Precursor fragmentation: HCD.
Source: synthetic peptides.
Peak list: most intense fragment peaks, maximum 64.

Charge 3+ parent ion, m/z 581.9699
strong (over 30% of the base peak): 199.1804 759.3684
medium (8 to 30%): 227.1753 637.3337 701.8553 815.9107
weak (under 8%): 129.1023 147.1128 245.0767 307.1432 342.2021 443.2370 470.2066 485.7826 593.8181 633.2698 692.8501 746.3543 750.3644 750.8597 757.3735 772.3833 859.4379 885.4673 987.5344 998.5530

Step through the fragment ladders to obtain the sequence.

Precursor at m/z 581.9699 and 3+, hence neutral mass 1742.888 Da.

In the y series, reading runs from the C-terminus and begins at water plus a proton (19.018):
y1 147.1128: +128.0950 = K
y2 307.1432: +160.0304 = C(+57.02)
y3 470.2066: +163.0634 = Y
y4 633.2698: +163.0632 = Y
y5 746.3543: +113.0845 = L/I
y6 859.4379: +113.0836 = L/I
y7 987.5344: +128.0965 = K
Final y -> MH+: 756.36 = an unassigned stretch

Starting from a proton (1.007), the b series reads from the N-terminus:
b2 227.1753: +226.1680 = tentatively L/I + L/I
b3 342.2021: +115.0268 = D
b? 757.3735: +415.1714 = an unassigned stretch
b? 885.4673: +128.0938 = K
b? 998.5530: +113.0857 = L/I

These singly charged ions give only part of the sequence: [gap 226.1680]D[gap 415.1714]KLLYYC(cam)K. Each L may be isoleucine.

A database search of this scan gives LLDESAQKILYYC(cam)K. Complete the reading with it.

226.1680 Da is LL, whose residues add up to 226.168.
415.1714 Da is ESAQ, whose residues add up to 415.170.
Whole peptide: calculated 1742.891 Da, measured 1742.888.

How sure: 99%
Peak annotations:
129.1023: y1-H2O
147.1128: y1
199.1804: a2
227.1753: b2
245.0767: int DE
307.1432: y2
342.2021: b3
443.2370: b8++
470.2066: y3
593.8181: y9++
633.2698: y4
637.3337: y10++
692.8501: y11-H2O++
701.8553: y11++
746.3543: y5
750.3644: y12-H2O++
750.8597: y12-NH3++
757.3735: b7
759.3684: y12++
815.9107: y13++
859.4379: y6
885.4673: b8
987.5344: y7
998.5530: b9